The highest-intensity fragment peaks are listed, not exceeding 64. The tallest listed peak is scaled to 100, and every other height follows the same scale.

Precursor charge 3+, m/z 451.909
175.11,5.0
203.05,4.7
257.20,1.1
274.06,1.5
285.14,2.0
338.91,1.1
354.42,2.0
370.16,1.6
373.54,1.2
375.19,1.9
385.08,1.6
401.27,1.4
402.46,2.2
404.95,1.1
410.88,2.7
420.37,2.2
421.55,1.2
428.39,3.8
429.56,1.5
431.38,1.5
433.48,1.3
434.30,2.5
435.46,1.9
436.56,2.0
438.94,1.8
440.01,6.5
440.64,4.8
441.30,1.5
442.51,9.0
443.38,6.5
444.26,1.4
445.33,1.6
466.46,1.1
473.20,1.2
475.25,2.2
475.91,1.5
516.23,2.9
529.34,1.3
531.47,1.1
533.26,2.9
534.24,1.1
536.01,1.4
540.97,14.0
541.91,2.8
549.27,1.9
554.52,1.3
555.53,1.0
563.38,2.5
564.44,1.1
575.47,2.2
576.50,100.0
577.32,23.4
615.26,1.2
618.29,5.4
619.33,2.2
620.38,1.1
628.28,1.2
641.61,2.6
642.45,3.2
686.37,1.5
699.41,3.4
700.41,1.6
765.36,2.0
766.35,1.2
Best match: AMAMELGPHKIR
Match confidence: firm
PTMs: none | Monoisotopic mass: 1352.7057 Da | Share of listed intensity explained: 46% | Bonds covered: 4 of 11 | Species: Mus musculus | Measured neutral mass: 1352.705 Da | Residues the ladder does not order: A1-M2, L6-R12
Matched peaks: 576.50 (y10^2+) | 540.97 (y9^2+) | 203.05 (b2) | 516.23 (b5-18) | 410.88 (y7^2+) | 475.25 (y8^2+)

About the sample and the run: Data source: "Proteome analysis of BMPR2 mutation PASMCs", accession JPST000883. The material is from Mus musculus. Conditions of this sample: material: pulmonary artery smooth muscle cells; treatment: hypoxia. Digestion protease: trypsin. The data come from Orbitrap Fusion ETD. The fragment scans are low resolution (about ±0.5 m/z).